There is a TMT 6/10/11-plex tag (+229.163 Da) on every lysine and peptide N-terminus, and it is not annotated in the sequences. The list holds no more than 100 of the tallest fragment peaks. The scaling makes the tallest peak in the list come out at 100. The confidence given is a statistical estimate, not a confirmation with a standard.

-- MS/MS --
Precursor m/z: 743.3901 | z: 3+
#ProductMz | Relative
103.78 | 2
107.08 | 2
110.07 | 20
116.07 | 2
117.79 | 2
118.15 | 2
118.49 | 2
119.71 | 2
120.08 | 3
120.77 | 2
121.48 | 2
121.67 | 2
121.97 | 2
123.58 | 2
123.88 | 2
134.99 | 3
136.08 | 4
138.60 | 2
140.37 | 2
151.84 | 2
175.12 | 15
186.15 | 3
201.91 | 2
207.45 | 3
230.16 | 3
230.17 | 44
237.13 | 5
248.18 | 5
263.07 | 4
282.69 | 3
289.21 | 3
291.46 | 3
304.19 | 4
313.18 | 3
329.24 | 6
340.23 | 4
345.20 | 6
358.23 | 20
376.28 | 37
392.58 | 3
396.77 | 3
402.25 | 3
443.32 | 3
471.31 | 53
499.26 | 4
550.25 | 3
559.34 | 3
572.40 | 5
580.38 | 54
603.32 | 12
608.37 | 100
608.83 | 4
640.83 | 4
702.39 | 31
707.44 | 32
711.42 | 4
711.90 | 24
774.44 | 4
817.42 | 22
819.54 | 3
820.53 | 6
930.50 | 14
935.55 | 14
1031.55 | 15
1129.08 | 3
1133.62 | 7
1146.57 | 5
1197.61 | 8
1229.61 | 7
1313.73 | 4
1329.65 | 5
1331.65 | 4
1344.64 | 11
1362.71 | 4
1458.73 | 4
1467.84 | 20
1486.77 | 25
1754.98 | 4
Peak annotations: [(110.07, "imm(H)"), (175.12, "y1"), (230.17, "tag ion"), (237.13, "int(HV)"), (263.07, "int(DM(ox))"), (358.23, "b1"), (402.25, "y3"), (443.32, "a2"), (471.31, "b2"), (499.26, "y4-NH3"), (580.38, "a3"), (603.32, "y5"), (608.37, "b3"), (640.83, "b9-H2O++"), (702.39, "y6"), (707.44, "b4"), (817.42, "y7"), (820.53, "b5"), (930.50, "y8"), (935.55, "b6"), (1031.55, "y9"), (1133.62, "b8-CH4SO"), (1146.57, "y10"), (1197.61, "b8"), (1229.61, "y11-CH4SO"), (1344.64, "y12-CH4SO")]
Peptide call: QIHVIDM(ox)DTIDVSNLNR (99%)
Elemental formula: C91[13C]4H159N26[15N]O32S; Monoisotopic mass: 2227.1470 Da; Precursor error: +0.7 ppm; Matched intensity: 67%; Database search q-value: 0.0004; Protein match: NEDD8-activating enzyme E1 catalytic subunit (UBA3, A0A8C0MSD2); Organism: Canis lupus; Observed mass: 2227.148 Da; Residues whose order the peaks leave open: S13-N14, L15-N16

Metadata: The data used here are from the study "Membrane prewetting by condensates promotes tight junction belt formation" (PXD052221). Sample species: Canis lupus familiaris. Sample details: strain: MDCK-II. The protein sample was treated with trypsin for digestion. Instrument used: Orbitrap Fusion Lumos.